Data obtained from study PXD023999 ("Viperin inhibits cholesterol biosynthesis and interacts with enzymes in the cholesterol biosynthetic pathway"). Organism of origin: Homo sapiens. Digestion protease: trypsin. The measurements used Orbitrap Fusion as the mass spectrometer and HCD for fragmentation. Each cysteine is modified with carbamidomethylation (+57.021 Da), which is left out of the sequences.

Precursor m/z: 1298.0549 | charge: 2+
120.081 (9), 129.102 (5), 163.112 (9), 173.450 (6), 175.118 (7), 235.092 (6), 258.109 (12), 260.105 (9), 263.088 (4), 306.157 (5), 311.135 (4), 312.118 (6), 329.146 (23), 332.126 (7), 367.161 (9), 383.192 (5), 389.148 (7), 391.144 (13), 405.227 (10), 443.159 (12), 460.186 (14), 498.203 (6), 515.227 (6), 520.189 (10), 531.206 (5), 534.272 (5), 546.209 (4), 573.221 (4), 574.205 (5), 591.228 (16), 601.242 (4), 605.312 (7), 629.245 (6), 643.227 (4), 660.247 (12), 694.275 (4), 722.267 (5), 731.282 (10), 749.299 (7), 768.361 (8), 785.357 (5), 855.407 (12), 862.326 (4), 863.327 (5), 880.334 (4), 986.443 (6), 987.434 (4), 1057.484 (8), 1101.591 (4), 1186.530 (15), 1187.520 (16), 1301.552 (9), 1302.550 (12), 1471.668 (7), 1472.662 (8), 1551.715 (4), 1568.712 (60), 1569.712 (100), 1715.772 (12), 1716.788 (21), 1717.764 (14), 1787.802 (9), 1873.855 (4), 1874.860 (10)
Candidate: MMQEAMSAFPGIDEAMSYAEVMR (very strong, 99%)
Chemical formula: C109H171N27O36S5
Calculated monoisotopic mass: 2594.0984 Da
Error: -1.2 ppm
Intensity explained: 70%
Bond coverage: 19 of 22
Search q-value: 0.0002
Protein's organism: Homo sapiens
Precursor neutral mass: 2594.095 Da
Fragment annotation: 1569.712: y14+i | 1568.712: y14 | 329.146: internal-QEA | 1716.788: y15+i | 591.228: b5 | 1186.530: y10 | 460.186: internal-MQEA | 391.144: b3 | 1715.772: y15 | 855.407: y7 | 1302.550: y11+i | 520.189: b4 | 405.227: y3 | 1301.552: y11 | 120.081: imm(F) | 1057.484: y9 | 1472.662: y13+i | 768.361: y6 | 389.148: internal-MQE | 1471.668: y13 | 332.126: internal-EAM | 605.312: y5 | 175.118: y1 | 986.443: y8 | 235.092: a2 | 574.205: b5-NH3 | 383.192: internal-PGID | 306.157: y2 | 722.267: b6 | 863.327: b8-H2O+i | 534.272: y4 | 880.334: b8 | 1873.855: y17 | 862.326: b8-H2O | 694.275: a6 | 263.088: b2 | 573.221: b5-H2O | 311.135: internal-QEA-H2O